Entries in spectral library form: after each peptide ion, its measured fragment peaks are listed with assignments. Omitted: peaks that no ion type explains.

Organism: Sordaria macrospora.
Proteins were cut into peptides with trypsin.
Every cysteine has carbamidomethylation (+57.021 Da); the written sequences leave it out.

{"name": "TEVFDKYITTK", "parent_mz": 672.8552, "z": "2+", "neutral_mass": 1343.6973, "mass_to_charge": [231.096, 120.081, 203.102, 129.102, 147.112, 868.472, 330.164, 1015.546, 349.207, 248.161, 130.086, 753.445, 625.351, 462.292, 1114.609], "RelativeIntensity": [100, 96, 45, 26, 23, 21, 19, 16, 16, 16, 12, 12, 9, 8, 7], "annotation": ["b2", "imm. F", "a2", "y1-H2O", "y1", "y7", "b3", "y8", "y3", "y2", "y1-NH3", "y6", "y5", "y4", "y9"]}
Confidence: 99%

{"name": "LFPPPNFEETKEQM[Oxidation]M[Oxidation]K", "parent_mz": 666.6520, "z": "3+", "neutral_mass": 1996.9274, "mass_to_charge": [820.867, 547.582, 788.868, 579.931, 233.165, 772.340, 869.395, 837.395, 740.344, 1479.668, 261.160, 464.218, 698.284, 634.286, 723.812, 714.309, 1543.663, 488.215, 927.426, 432.217, 826.385, 585.262, 294.149, 147.110, 230.149, 553.280, 1056.469, 569.242, 441.185, 763.339, 617.253, 691.815, 992.468, 812.347, 359.174], "RelativeIntensity": [100, 79, 78, 76, 75, 63, 56, 54, 46, 22, 22, 15, 15, 11, 11, 10, 9, 8, 7, 7, 6, 6, 6, 6, 5, 4, 4, 4, 4, 3, 3, 3, 3, 3, 3], "annotation": ["y13++", "y13+++", "y13-CH4SO++", "y14+++", "a2", "y12++", "y14++", "y14-CH4SO++", "y12-CH4SO++", "y12-CH4SO", "b2", "y7++", "y5", "y5-CH4SO", "y11++", "internal PPNFEE", "y12", "internal PNFE", "y7", "y7-CH4SO++", "y6", "internal PPNFE", "y2", "y1", "y2-CH4SO", "internal PPPNF", "y8", "y4", "y3", "y12-H2O++", "internal PNFEE", "y11-CH4SO++", "y8-CH4SO", "y13-NH3++", "internal PNF"]}
Confidence: 99%

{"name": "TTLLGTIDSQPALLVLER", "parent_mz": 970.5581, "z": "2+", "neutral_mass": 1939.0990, "mass_to_charge": [910.570, 1240.686, 298.175, 1125.659, 1511.848, 316.186, 1353.776, 417.244, 569.329, 1494.833, 185.092, 516.315, 629.392, 203.102, 1038.627, 1454.810, 175.120, 682.410, 429.271, 468.277, 1493.803, 304.162, 199.180, 215.139, 401.275, 385.244, 1624.919, 742.475, 1607.900, 185.165, 1223.665, 813.508, 411.258, 187.144, 227.175, 213.161, 486.288, 587.330], "RelativeIntensity": [100, 73, 58, 44, 23, 23, 16, 16, 15, 14, 13, 13, 11, 10, 10, 9, 8, 7, 7, 6, 6, 5, 5, 4, 4, 4, 4, 3, 3, 3, 3, 2, 2, 2, 2, 2, 1, 1], "annotation": ["y8", "y11", "b3-H2O", "y10", "y14", "b3", "y12", "y3", "b6-H2O", "y14-NH3", "b2-H2O", "y4", "y5", "b2", "y9", "y13", "y1", "b7-H2O", "b4", "b5-H2O", "y14-H2O", "y2", "internal LL-CO", "internal TL", "a4", "internal TLLG", "y15", "y6", "y15-NH3", "internal LV-CO", "y11-NH3", "y7", "b4-H2O", "internal TL-CO", "internal LL", "internal LV", "b5", "b6"]}
Confidence: 99%

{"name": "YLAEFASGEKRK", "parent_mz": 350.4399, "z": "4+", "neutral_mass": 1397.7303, "mass_to_charge": [120.081, 704.404, 136.076, 249.159, 277.154, 617.371, 348.193, 431.308, 129.102, 388.224, 201.087, 102.055, 477.233, 303.214, 686.395, 560.350, 159.076, 145.061, 173.092, 449.236, 348.154, 185.128, 599.356, 775.435, 314.171, 117.066, 459.225, 157.133, 413.297, 147.113, 130.086, 330.143, 517.273, 187.071, 280.678], "RelativeIntensity": [100, 67, 43, 40, 38, 30, 21, 16, 14, 13, 11, 11, 9, 9, 7, 6, 6, 5, 5, 4, 4, 3, 3, 3, 3, 3, 2, 1, 1, 1, 1, 1, 1, 1, 1], "annotation": ["imm. F", "y6", "imm. Y", "a2", "b2", "y5", "b3", "y3", "y1-H2O", "y7++", "internal AE", "imm. E", "b4", "y2", "y6-H2O", "y4", "internal AS", "internal SG", "internal AE-CO", "a4", "internal AEF", "internal LA", "y5-H2O", "y7", "internal LAE", "internal SG-CO", "b4-H2O", "internal LA-CO", "y3-H2O", "y1", "y1-NH3", "internal AEF-H2O", "y9-H2O++", "internal GE", "y4++"]}
Confidence: 99%

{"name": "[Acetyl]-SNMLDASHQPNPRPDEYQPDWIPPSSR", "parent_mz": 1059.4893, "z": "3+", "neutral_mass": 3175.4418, "mass_to_charge": [2151.025, 543.288, 842.450, 1026.432, 375.133, 2122.915, 1939.929, 226.082, 244.092, 488.217, 347.138, 880.360, 1702.744, 526.263, 1131.546, 898.374, 1474.702, 603.245, 998.435, 2133.995, 1237.524, 674.283, 677.335, 656.373, 761.315, 1287.620, 1252.106], "RelativeIntensity": [100, 35, 29, 24, 22, 19, 15, 14, 10, 10, 9, 8, 7, 6, 6, 6, 6, 5, 5, 4, 4, 4, 3, 3, 3, 2, 2], "annotation": ["y18", "y5", "y7", "b9", "b3", "b18", "y16", "b2-H2O", "b2", "b4", "a3", "b8-H2O", "b15", "y5-NH3", "y19-NH3++", "b8", "y12", "b5", "a9", "y18-NH3", "b11", "b6", "internal PNPRPD", "y6", "b7", "y22++", "y21++"]}
Confidence: 99%